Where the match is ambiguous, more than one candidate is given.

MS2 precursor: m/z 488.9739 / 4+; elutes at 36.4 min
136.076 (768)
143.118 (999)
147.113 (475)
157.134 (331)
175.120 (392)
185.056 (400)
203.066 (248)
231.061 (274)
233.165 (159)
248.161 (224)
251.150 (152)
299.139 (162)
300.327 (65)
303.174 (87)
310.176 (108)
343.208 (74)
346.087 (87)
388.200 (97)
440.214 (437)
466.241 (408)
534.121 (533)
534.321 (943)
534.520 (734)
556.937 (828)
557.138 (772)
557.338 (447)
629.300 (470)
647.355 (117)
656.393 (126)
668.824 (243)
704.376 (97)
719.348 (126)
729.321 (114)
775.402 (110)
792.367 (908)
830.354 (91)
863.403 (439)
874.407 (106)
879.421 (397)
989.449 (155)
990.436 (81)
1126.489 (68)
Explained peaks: y1 at 147.113; y2 at 310.176; y9 at 989.449; y12(2+) at 668.824; y13(2+) at 719.348; a2 at 143.118; int(DDD) at 346.087; imm. Y at 136.076
Leading candidate: GLDDDTPLHDAANNGHYK - 0.90
Mods: none
Chemical formula: C82H121N25O31
Precursor mass error: +0.2 ppm
Bonds covered: 5 of 17
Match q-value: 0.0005
Organism: Mus musculus
Neutral mass: 1951.866 Da

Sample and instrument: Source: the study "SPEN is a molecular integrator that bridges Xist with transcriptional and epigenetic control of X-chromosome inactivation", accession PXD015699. The sample was taken from Mus musculus. Sample conditions: material: nuclear extract; extract: GFP-trap immunoprecipitate. Digestion enzyme: trypsin. Instrument = Q Exactive HF-X; fragmentation = HCD.